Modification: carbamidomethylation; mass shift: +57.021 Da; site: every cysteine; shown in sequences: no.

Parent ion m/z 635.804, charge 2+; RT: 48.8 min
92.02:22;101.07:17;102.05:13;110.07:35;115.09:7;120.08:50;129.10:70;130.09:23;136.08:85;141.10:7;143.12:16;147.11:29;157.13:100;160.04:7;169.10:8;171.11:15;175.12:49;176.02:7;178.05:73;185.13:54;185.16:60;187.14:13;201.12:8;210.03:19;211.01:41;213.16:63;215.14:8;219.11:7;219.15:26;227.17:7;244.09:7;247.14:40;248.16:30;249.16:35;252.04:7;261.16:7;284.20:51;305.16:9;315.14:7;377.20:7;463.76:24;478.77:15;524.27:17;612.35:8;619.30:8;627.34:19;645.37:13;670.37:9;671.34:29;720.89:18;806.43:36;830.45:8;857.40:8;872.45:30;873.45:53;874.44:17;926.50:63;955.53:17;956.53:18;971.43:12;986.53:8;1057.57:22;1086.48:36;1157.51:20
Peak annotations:
mz,ion
147.11,y1 +K
248.16,y2 +T
377.20,y3 +E
524.27,y4 +F
671.34,y5 +F
857.40,y7 +GE
1086.48,y9 +DN
1157.51,y10 +A
185.13,b2 +IA
129.10,y1-H2O
130.09,y1-NH3
157.13,a2
102.05,E immonium
120.08,F immonium
Rank 1: IADNGEFFETK, probability 99%
Mods: none | Calculated monoisotopic mass: 1269.5877 Da | Share of listed intensity explained: 30% | Bonds covered: 8 of 10 | Order not fixed by the main ion series: D3-N4, G5-E6

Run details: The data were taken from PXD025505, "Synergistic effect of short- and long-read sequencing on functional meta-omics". Experimental condition: organism: human gut metagenome; material: feces; clinical group: healthy; extract: protein fraction from sequential DNA/RNA/protein extraction, in-gel tryptic digest. Digestion was done with trypsin. Which instrument? Q Exactive HF.